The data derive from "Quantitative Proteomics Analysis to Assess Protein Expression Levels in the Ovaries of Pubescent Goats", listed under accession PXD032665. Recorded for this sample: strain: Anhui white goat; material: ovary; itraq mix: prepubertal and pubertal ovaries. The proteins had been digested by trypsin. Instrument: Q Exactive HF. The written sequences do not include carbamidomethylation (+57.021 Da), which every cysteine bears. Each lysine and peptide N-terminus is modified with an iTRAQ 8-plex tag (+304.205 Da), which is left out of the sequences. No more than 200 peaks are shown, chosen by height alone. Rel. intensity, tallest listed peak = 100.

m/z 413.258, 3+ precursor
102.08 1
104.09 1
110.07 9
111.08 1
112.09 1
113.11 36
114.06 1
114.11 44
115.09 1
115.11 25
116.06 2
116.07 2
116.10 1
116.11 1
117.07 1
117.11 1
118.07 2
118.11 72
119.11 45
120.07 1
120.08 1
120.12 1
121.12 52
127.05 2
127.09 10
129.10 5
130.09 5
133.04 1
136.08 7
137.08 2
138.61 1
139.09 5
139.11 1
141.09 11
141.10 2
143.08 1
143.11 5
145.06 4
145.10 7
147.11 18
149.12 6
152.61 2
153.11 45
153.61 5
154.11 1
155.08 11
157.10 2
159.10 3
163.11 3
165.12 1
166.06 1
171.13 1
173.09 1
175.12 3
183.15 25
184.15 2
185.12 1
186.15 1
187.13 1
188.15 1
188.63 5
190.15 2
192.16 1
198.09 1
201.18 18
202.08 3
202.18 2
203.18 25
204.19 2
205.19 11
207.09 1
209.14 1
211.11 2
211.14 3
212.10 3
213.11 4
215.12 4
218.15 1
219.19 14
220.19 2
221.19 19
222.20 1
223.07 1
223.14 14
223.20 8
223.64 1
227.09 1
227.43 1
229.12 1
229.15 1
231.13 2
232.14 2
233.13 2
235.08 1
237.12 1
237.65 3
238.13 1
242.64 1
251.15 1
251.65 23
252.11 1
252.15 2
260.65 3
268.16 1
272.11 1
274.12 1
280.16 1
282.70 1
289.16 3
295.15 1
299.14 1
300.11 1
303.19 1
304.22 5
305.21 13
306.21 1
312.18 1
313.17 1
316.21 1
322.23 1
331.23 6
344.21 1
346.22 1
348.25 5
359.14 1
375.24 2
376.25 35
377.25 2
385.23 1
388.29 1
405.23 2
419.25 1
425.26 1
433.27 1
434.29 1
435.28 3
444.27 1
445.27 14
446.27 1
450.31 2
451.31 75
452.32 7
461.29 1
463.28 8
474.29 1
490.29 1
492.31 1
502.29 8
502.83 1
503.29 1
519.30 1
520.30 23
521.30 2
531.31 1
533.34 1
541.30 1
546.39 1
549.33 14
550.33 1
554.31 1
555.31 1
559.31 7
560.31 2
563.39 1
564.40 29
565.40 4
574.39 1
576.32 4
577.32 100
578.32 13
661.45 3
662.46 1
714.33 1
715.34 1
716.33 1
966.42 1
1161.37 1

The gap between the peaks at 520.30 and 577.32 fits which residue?
Taking the difference yields 57.02, in agreement with glycine (G), residue mass 57.02.

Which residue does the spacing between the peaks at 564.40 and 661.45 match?
The two peaks differ by 97.05; this matches proline (P), residue mass 97.05.

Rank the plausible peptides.
ASGGPLK
Certainty: confident, 99%

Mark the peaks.
113.11 (reporter ion), 114.11 (reporter ion), 115.11 (reporter ion), 116.11 (reporter ion), 117.07 (internal SG-CO), 117.11 (reporter ion), 118.11 (reporter ion), 119.11 (reporter ion), 120.12 (reporter ion), 121.12 (reporter ion), 127.05 (internal SG-H2O), 127.09 (internal GP-CO), 145.06 (internal SG), 155.08 (internal GP), 183.15 (internal PL-CO), 184.15 (internal PL-CO iso1), 211.14 (internal PL), 212.10 (internal GGP), 268.16 (internal GPL), 282.70 (y2(2+)), 305.21 (cleaved tag), 306.21 (cleaved tag iso1), 331.23 (y3(2+)), 348.25 (a1), 376.25 (b1), 377.25 (b1 iso1), 434.29 (y1-NH3), 435.28 (a2), 445.27 (b2-H2O), 446.27 (b2-H2O iso1), 451.31 (y1), 452.32 (y1 iso1), 463.28 (b2), 492.31 (a3), 502.29 (b3-H2O), 503.29 (b3-H2O iso1), 520.30 (b3), 521.30 (b3 iso1), 546.39 (y2-H2O), 549.33 (a4), 550.33 (a4 iso1), 559.31 (b4-H2O), 560.31 (b4-H2O iso1), 564.40 (y2), 565.40 (y2 iso1), 577.32 (b4), 578.32 (b4 iso1), 661.45 (y3)

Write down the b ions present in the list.
b1, b2, b3 and b4.

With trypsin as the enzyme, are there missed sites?
Missed cleavages: none.